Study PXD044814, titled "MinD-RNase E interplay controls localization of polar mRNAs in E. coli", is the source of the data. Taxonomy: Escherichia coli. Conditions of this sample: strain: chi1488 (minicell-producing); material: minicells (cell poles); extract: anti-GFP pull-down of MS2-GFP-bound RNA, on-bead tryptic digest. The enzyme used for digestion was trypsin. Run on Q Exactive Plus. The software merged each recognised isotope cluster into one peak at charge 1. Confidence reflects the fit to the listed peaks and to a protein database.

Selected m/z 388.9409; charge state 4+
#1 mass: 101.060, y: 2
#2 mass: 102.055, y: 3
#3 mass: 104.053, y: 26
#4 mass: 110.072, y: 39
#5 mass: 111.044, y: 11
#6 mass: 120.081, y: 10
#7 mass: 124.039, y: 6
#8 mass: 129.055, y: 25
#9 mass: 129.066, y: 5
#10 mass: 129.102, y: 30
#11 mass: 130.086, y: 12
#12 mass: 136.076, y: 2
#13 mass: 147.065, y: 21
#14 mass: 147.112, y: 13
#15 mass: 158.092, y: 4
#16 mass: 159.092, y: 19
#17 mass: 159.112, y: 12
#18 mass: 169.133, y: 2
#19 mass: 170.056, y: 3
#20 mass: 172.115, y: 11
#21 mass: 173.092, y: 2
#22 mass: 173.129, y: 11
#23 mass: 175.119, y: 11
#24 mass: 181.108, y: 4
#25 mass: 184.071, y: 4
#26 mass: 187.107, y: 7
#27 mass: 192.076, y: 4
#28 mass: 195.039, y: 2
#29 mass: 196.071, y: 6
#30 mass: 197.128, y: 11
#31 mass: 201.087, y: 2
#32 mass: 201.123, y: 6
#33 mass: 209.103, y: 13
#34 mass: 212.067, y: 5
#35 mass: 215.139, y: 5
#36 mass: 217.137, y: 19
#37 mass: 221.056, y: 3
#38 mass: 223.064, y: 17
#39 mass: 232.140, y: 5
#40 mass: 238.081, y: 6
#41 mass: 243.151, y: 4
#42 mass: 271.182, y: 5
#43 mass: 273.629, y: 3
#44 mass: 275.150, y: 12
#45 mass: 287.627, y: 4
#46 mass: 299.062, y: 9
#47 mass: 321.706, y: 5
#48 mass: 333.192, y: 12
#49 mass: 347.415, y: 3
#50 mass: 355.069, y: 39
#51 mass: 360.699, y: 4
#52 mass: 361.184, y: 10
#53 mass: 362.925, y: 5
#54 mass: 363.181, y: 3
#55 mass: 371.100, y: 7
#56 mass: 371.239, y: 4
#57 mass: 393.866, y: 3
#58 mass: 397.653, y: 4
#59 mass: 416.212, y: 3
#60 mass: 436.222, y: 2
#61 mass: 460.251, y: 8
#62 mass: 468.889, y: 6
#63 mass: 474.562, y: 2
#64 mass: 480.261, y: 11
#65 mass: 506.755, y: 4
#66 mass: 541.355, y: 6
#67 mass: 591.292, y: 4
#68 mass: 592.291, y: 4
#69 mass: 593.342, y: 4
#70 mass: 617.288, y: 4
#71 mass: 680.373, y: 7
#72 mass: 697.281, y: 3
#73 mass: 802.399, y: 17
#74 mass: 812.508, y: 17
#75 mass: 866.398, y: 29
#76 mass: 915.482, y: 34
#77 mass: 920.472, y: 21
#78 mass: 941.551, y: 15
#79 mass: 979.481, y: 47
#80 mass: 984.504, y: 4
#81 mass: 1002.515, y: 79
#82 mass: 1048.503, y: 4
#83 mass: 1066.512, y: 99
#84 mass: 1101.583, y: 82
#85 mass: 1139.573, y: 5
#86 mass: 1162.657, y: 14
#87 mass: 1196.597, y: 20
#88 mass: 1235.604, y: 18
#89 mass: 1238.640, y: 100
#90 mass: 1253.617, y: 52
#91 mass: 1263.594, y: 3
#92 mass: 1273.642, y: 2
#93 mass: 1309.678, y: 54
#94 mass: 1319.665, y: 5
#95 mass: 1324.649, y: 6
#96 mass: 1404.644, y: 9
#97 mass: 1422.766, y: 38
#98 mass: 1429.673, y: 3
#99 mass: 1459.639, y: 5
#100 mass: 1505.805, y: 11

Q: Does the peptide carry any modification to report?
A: No reportable modification.

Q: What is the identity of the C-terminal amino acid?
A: K = lysine.

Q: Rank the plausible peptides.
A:
#1 NNAGGHANHSLFWK (near certain)

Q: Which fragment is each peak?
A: {"immonium H": 110.072, "immonium F": 120.081, "y1-H2O": 129.102, "y1-NH3": 130.086, "y1": 147.112, "immonium W": 159.092, "b2-NH3": 212.067, "y2": 333.192, "y3": 480.261, "y4": 593.342, "y5": 680.373, "y8-H2O": 984.504, "y8": 1002.515, "y9": 1139.573, "y10": 1196.597, "y11-H2O": 1235.604, "y11": 1253.617, "y12": 1324.649}

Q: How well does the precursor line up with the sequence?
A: The calculated value is m/z 388.9406, and the resulting error is +0.9 ppm.

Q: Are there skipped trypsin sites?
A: None present.

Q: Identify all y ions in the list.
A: y1, y2, y3, y4, y5, y8, y9, y10, y11 and y12.